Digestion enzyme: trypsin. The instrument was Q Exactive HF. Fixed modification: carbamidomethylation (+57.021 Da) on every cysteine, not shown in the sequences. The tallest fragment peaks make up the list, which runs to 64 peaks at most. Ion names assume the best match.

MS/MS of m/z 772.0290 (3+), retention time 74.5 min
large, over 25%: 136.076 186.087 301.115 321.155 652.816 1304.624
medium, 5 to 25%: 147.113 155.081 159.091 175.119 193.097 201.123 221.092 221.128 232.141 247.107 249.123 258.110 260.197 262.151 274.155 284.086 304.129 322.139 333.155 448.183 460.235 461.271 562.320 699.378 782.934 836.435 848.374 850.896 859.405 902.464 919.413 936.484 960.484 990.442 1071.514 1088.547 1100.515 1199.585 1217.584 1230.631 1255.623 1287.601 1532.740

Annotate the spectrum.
{"136.08": "Y immonium", "147.11": "y_1", "186.09": "b_3", "193.10": "int. GY-28", "201.12": "int. IS", "221.09": "int. GY", "221.13": "int. TF-28", "249.12": "int. TF", "258.11": "int. EQ", "260.20": "y_2", "301.12": "int. GQD", "304.13": "int. GYT-18", "322.14": "int. GYT", "333.16": "int. FGQ", "448.18": "int. FGQD", "461.27": "y_4", "562.32": "y_5", "652.82": "y_11^2+", "699.38": "y_6", "850.90": "y_15-17^2+", "859.41": "y_15^2+", "960.48": "y_8", "1071.51": "y_9-17", "1088.55": "y_9", "1199.59": "y_10-18", "1217.58": "y_10", "1287.60": "y_11-17", "1304.62": "y_11", "1532.74": "y_13"}

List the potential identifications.
1. GAGYTFGQDISEQFNHTNSLK: 99%

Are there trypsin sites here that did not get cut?
No missed sites.

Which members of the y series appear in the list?
y1, y2, y4, y5, y6, y8, y9, y10, y11, y13 and y15.